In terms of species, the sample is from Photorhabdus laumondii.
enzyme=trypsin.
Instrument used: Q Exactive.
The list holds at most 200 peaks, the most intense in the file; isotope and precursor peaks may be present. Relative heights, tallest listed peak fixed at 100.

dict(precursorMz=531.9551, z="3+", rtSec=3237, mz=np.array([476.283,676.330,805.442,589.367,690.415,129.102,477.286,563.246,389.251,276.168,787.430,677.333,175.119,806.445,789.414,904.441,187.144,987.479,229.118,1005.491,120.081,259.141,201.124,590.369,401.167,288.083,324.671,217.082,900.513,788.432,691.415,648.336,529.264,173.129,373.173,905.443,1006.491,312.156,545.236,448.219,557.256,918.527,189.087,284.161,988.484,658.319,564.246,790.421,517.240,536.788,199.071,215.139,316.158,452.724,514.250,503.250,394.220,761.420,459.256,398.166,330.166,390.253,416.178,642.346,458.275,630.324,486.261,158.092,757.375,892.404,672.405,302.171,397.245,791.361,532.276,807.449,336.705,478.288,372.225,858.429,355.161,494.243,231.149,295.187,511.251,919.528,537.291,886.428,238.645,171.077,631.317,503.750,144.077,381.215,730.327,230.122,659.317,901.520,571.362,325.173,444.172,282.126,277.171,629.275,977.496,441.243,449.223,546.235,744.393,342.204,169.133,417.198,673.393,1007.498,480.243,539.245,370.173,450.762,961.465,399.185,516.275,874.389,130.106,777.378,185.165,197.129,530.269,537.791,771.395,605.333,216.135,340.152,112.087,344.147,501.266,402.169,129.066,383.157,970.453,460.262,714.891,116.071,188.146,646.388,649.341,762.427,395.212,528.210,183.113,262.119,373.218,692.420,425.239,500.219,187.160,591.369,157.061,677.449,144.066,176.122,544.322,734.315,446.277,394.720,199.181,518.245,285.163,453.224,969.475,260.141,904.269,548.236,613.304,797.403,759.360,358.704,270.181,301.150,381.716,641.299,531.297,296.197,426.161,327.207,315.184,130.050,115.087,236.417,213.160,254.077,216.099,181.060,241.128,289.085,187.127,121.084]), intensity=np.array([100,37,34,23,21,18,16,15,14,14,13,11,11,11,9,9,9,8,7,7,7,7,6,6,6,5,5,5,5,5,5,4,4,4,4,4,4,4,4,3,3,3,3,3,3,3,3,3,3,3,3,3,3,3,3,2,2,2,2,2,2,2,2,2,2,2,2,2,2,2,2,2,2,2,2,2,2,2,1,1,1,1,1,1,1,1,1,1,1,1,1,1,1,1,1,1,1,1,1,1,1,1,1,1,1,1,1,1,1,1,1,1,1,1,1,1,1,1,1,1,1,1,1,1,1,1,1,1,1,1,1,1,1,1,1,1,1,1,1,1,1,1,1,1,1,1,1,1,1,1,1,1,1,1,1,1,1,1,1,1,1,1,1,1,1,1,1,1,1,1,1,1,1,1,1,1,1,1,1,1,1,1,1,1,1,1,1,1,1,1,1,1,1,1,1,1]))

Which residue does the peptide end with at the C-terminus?
Arginine, i.e. R.

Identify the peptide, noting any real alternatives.
FKGDDILDTISLTR
Certainty: firm

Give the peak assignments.
112.087 [immonium R-17], 120.081 [immonium F], 121.084 [immonium F iso1], 158.092 [y1-17], 173.129 [int IS-28], 175.119 [y1], 176.122 [y1 iso1], 183.113 [int IS-18], 187.144 [int TI-28], 188.146 [int TI-28 iso1], 189.087 [int DT-28], 197.129 [int TI-18], 199.071 [int DT-18], 201.124 [int IS], 215.139 [int TI], 216.099 [b4-17(2+)], 217.082 [int DT], 229.118 [int DI], 230.122 [int DI iso1], 238.645 [y4(2+)], 276.168 [b2], 277.171 [b2 iso1], 282.126 [b5(2+)], 284.161 [int TIS-18], 285.163 [int TIS-18 iso1], 288.083 [int GDD], 289.085 [int GDD iso1], 295.187 [y5(2+)], 301.150 [int KGD], 302.171 [int TIS], 312.156 [int LDT-18], 315.184 [b3-18], 330.166 [int LDT], 336.705 [y6-18(2+)], 342.204 [int DIL], 344.147 [int DDI], 372.225 [y3-17], 389.251 [y3], 390.253 [y3 iso1], 394.220 [y7-18(2+)], 394.720 [y7-18(2+) iso1], 395.212 [b7(2+)], 401.167 [int GDDI], 402.169 [int GDDI iso1], 416.178 [int KGDD], 417.198 [int DTIS], 448.219 [b4], 449.223 [b4 iso1], 450.762 [y8-18(2+)], 452.724 [b8(2+)], 453.224 [b8(2+) iso1], 458.275 [y4-18], 459.256 [y4-17], 460.262 [y4-17 iso1], 476.283 [y4], 477.286 [y4 iso1], 478.288 [y4 iso2], 494.243 [b9-18(2+)], 503.250 [b9(2+)], 503.750 [b9(2+) iso1], 545.236 [b5-18], 546.235 [b5-18 iso1], 563.246 [b5], 564.246 [b5 iso1], 571.362 [y5-18], 589.367 [y5], 590.369 [y5 iso1], 591.369 [y5 iso2], 648.336 [a6], 649.341 [a6 iso1], 658.319 [b6-18], 659.317 [b6-18 iso1], 672.405 [y6-18], 673.393 [y6-17], 676.330 [b6], 677.333 [b6 iso1], 690.415 [y6], 691.415 [y6 iso1], 692.420 [y6 iso2], 714.891 [y13-18(2+)], 761.420 [a7], 762.427 [a7 iso1], 787.430 [y7-18], 788.432 [y7-18 iso1], 789.414 [b7], 790.421 [b7 iso1], 805.442 [y7], 806.445 [y7 iso1], 807.449 [y7 iso2], 886.428 [b8-18], 900.513 [y8-18], 901.520 [y8-18 iso1], 904.441 [b8], 905.443 [b8 iso1], 918.527 [y8], 919.528 [y8 iso1], 977.496 [a9], 987.479 [b9-18], 988.484 [b9-18 iso1], 1005.491 [b9], 1006.491 [b9 iso1], 1007.498 [b9 iso2]

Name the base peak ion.
For m/z 476.283, the assignment is y4: the last 4 residues (SLTR), charge 1+.

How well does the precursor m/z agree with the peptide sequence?
A theoretical m/z of 531.9543 puts the error at +1.6 ppm.

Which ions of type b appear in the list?
b2, b4, b5, b6, b7, b8 and b9.

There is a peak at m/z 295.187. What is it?
m/z 295.187 = y5(2+); the last 5 residues (ISLTR), charge 2+.